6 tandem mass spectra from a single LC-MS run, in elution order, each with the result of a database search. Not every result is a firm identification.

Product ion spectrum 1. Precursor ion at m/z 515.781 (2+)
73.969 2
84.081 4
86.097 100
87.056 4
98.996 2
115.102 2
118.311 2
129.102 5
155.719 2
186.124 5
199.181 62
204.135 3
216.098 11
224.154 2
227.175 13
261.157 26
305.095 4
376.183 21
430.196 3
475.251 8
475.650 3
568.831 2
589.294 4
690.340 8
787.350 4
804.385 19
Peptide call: LLNTNVD[Carbamidomethyl]GK - 0.65; alternatively LLNTNVDGK[Carbamidomethyl] - 0.10; alternatively none of these - 0.25
Neutral mass: 1029.547 Da
Fragment ions under the best match:
imm K-NH3: 84.081
imm L/I: 86.097
imm N: 87.056
y1-H2O: 129.102
y2-H2O: 186.124
a2: 199.181
y2: 204.135
int. NT: 216.098
b2: 227.175
y3: 376.183
y4: 475.251
y5: 589.294
y6: 690.340
y7: 804.385

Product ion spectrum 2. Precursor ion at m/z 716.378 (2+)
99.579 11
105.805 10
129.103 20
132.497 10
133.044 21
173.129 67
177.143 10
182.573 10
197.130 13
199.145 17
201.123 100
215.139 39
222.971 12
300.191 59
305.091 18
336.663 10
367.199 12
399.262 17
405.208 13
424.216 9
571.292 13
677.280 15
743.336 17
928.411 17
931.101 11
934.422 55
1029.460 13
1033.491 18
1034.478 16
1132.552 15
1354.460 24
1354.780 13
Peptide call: TVVVVGTVTD[Carbamidomethyl]DNR - 0.20; alternatively TVVVVGTVTDD[Carbamidomethyl]NR - 0.20; alternatively none of these - 0.60
Neutral mass: 1430.741 Da
Fragment ions under the best match:
a2: 173.129
int. VV: 199.145
b2: 201.123
b3: 300.191
b4: 399.262
y5: 677.280
y8: 934.422
y9: 1033.491
y10: 1132.552

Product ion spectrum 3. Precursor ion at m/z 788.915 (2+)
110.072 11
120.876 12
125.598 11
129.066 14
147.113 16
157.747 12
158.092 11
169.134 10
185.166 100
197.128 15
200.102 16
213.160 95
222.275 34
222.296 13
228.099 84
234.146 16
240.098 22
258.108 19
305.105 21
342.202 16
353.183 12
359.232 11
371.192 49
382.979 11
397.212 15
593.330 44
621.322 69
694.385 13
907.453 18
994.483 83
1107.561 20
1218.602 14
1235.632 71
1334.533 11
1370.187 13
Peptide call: VLEQLSGQT[Formyl]PVYSK - 0.40; alternatively VLEQLS[Formyl]GQTPVYSK - 0.25; alternatively none of these - 0.35
Neutral mass: 1575.815 Da
Fragment ions under the best match:
y1: 147.113
int. PV-CO: 169.134
a2: 185.166
int. PV: 197.128
b2: 213.160
y2: 234.146
int. EQ-H2O: 240.098
int. EQ: 258.108
b3: 342.202
int. LEQ-H2O: 353.183
int. LEQ: 371.192
y3: 397.212
y5: 593.330
y8: 907.453
y9: 994.483
y10: 1107.561
y11-NH3: 1218.602
y11: 1235.632

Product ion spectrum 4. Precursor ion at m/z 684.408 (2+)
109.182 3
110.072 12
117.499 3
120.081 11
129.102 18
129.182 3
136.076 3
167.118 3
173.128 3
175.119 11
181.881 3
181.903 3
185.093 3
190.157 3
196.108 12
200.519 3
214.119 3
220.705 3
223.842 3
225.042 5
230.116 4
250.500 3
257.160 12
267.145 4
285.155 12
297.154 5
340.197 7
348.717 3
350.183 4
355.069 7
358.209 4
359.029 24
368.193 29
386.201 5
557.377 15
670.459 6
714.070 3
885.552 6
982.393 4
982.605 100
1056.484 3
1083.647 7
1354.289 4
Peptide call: [Formyl]-KGATPSQIGVILR - 0.45; alternatively K[Formyl]GATPSQIGVILR - 0.10; alternatively none of these - 0.45
Neutral mass: 1366.801 Da
Fragment ions under the best match:
a1: 129.102
y1: 175.119
int. PS: 185.093
b2-H2O: 196.108
b2: 214.119
a3: 257.160
b3-H2O: 267.145
b3: 285.155
a4: 358.209
b4-H2O: 368.193
b4: 386.201
y5: 557.377
y6: 670.459
y8: 885.552
y9: 982.605
y10: 1083.647

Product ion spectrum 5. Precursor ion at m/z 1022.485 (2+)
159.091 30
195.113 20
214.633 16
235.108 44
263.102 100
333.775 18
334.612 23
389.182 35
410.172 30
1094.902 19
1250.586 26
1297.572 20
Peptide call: DFFVGVQ[Deamidated]TAM[Oxidation]GEEAAIDVK - 0.40; alternatively DFFVGVQTAM[Oxidation]GEEAAIDVK at M+1 - 0.20; alternatively none of these - 0.40
Neutral mass: 2042.955 Da
Fragment ions under the best match:
a2: 235.108
b2: 263.102
b3: 410.172
y12: 1250.586

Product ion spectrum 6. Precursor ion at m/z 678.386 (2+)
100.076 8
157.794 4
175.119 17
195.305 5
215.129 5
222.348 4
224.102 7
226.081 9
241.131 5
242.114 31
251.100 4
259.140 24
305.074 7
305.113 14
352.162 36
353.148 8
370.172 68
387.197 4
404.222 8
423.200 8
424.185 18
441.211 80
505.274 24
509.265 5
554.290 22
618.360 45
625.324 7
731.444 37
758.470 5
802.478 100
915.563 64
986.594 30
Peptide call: [Formyl]-VNQAIALLTTGAR - 0.85; alternatively none of these - 0.15
Elemental formula: C58H102N18O19
Theoretical neutral mass: 1354.7569 Da
Backbone bonds with an ion: 9 of 12
Species: Sordaria macrospora
Neutral mass: 1354.757 Da
Fragment ions:
a1: 100.076
y1: 175.119
b2-H2O: 224.102
b2: 242.114
b3-H2O: 352.162
b3-NH3: 353.148
b3: 370.172
y4-NH3: 387.197
y4: 404.222
b4-H2O: 423.200
b4-NH3: 424.185
b4: 441.211
y5: 505.274
b5: 554.290
y6: 618.360
b6: 625.324
y7: 731.444
y8: 802.478
y9: 915.563
y10: 986.594

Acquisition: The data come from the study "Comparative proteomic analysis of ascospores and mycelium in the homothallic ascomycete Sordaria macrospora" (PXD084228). The origin of the sample is Sordaria macrospora. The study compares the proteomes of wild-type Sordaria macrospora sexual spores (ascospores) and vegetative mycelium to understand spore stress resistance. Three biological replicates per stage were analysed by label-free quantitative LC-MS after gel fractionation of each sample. Recorded for this sample: genotype: wild type; medium: SWG medium. The peptides come from proteins digested with trypsin. Data were collected with HCD fragmentation on Q Exactive HF.